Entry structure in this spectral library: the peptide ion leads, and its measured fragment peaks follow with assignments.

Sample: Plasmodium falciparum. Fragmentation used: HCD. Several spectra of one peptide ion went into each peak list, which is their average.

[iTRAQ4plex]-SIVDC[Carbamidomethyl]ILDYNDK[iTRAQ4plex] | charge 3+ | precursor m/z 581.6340
101.071|9%
104.053|10%
110.072|10%
133.044|9% = C(cam) immonium
136.076|36% = Y immonium
145.109|15% = tag ion
156.077|6%
159.092|27%
183.150|5%
215.140|8%
228.183|7%
229.120|6% = internal-LD
232.142|10% = b1
235.120|5%
243.165|9%
251.104|9%
253.131|6%
272.177|4%
291.216|100% = y1
317.232|5% = a2
345.227|25% = b2
359.243|5%
378.249|59%
388.270|21%
404.301|9%
406.244|15% = y2
416.301|5% = a3
432.260|5%
444.297|22% = b3
472.328|7%
479.287|6%
485.323|23%
491.334|28%
497.287|6%
503.261|7% = y3-NH3
515.298|18%
520.288|23% = y3
522.308|6%
533.308|15%
549.318|9%
559.324|51% = b4
576.351|10%
577.824|7%
596.356|6%
601.372|10%
604.292|6%
620.320|8%
628.346|33%
634.368|6%
635.394|5%
662.368|8%
672.409|20%
677.415|18%
680.378|8%
683.352|23% = y4
691.358|11% = a5
719.354|35% = b5
741.431|9%
798.380|25% = y5
808.443|12%
832.441|9% = b6
900.522|8%
911.464|10% = y6
936.498|11%
Conf.: secure, 99%

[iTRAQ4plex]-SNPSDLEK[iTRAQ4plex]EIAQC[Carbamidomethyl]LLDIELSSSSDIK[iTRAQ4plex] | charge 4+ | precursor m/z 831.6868
133.043|4% = C(cam) immonium
136.076|3%
201.124|16% = internal-LS
215.140|6% = internal-LE-CO
229.119|9% = internal-DL
243.134|10% = internal-LE
274.123|4% = internal-C[Carbamidomethyl]L
289.214|3%
291.216|36% = y1
342.202|6% = internal-LLD
346.186|8% = b2
358.162|6% = internal-DLE
402.297|4%
404.300|51% = y2
502.233|10% = internal-C[Carbamidomethyl]LLD
519.327|14% = y3
557.293|9%
580.316|7% = b8²⁺
587.631|11%
594.990|4%
606.360|23% = y4
643.832|5%
644.836|26% = b9²⁺
645.287|12%
687.382|6%
693.392|31% = y5
700.377|7%
701.381|41% = b10²⁺
735.898|7%
736.898|35% = b11²⁺
745.408|4%
762.414|3% = y6-H2O
778.421|4%
780.424|35% = y6
786.932|5%
799.926|6%
800.428|7%
800.927|47% = b12²⁺
834.429|5%
834.932|7%
835.438|29%
849.447|7% = y7-H2O
865.453|5%
866.945|11%
867.456|55% = y7
872.428|6% = b13-NH3²⁺
879.940|7%
880.442|9%
880.942|45% = b13²⁺
887.428|4% = b7
891.981|11%
923.490|5%
928.977|3% = b14-NH3²⁺
936.480|6%
937.485|32% = b14²⁺
980.540|19% = y8
994.027|19% = b15²⁺
1043.033|4% = b16-NH3²⁺
1050.539|13%
1051.540|100% = b16²⁺
1108.090|6% = b17²⁺
1109.583|12% = y9
1172.106|4%
1172.604|16% = b18²⁺
Conf.: secure, 99%

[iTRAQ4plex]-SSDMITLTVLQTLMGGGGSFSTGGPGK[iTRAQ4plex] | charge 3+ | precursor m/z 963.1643
110.072|9%
136.076|16%
145.109|10% = tag ion
173.118|13%
173.517|20%
175.108|13%
184.074|11%
187.145|12% = internal-IT-CO
197.128|11% = internal-IT-H2O
212.104|35% = internal-GGP
213.088|9%
215.139|14% = internal-IT
230.113|12% = internal-QT
242.150|21% = internal-LQ
270.182|18%
291.216|39% = y1
298.177|20%
325.188|47% = internal-LQT-H2O
343.198|13% = internal-LQT
348.239|9% = y2
369.249|14%
422.218|10%
434.201|40% = b3
437.729|10%
445.291|76% = y3
488.252|73%
493.293|10%
497.258|26%
502.312|44% = y4
521.286|28%
537.786|100%
546.791|11%
559.334|68% = y5
565.242|42% = b4
603.332|15%
634.369|15%
660.382|43% = y6
678.327|77% = b5
708.881|39%
717.887|29%
735.356|9%
747.414|55% = y7
761.362|40% = b6-H2O
778.401|13%
779.375|46% = b6
874.451|25% = b7-H2O
893.459|16%
894.482|33% = y8
975.497|90% = b8-H2O
981.516|21% = y9
993.508|30% = b8
1038.537|25% = y10
1045.534|8%
1074.565|62% = b9-H2O
1092.582|15% = b9
1095.554|24% = y11
1144.604|9%
1152.579|31% = y12
1205.658|21% = b10
1209.602|61% = y13
1291.678|9%
1292.667|9%
1340.642|26% = y14
1440.746|8%
Conf.: secure, 99%

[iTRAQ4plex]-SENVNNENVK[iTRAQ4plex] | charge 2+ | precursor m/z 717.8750
145.107|13% = tag ion
145.113|8%
195.040|3%
204.144|3% = a1
212.066|3%
232.140|7% = b1
246.192|6%
289.211|5%
291.214|80% = y1
333.190|9% = a2
361.183|13% = b2
378.211|3%
388.279|4%
390.283|47% = y2
430.205|3%
447.231|11% = a3
457.219|4% = b3-H2O
458.198|9% = b3-NH3
473.223|9%
475.227|100% = b3
476.236|13% = b3 iso1
487.298|9% = y3-NH3
502.322|6%
504.326|55% = y3
529.271|4% = y8-NH3²⁺
546.300|40% = a4
556.283|3% = b4-H2O
571.246|4%
572.290|5%
574.295|82% = b4
615.357|17% = y4-H2O
631.365|3%
633.369|24% = y4
660.345|3% = a5
671.314|5% = b5-NH3
687.354|5%
688.338|33% = b5
695.372|5%
699.357|3%
699.857|6%
700.357|9%
700.853|11%
707.866|7%
708.364|13%
708.865|37% = p-H2O²⁺
709.362|100% = p-NH3²⁺
713.360|4%
730.388|5% = y5-NH3
747.412|26% = y5
785.356|3% = b6-NH3
802.381|15% = b6
844.428|14% = y6-NH3
859.448|4%
861.454|57% = y6
871.441|4%
872.426|7%
914.400|3% = b7-NH3
931.425|13% = b7
960.522|11% = y7
1028.439|3% = b8-NH3
1045.465|9% = b8
1074.563|9% = y8
1144.532|4% = b9
1290.636|7%
Conf.: secure, 99%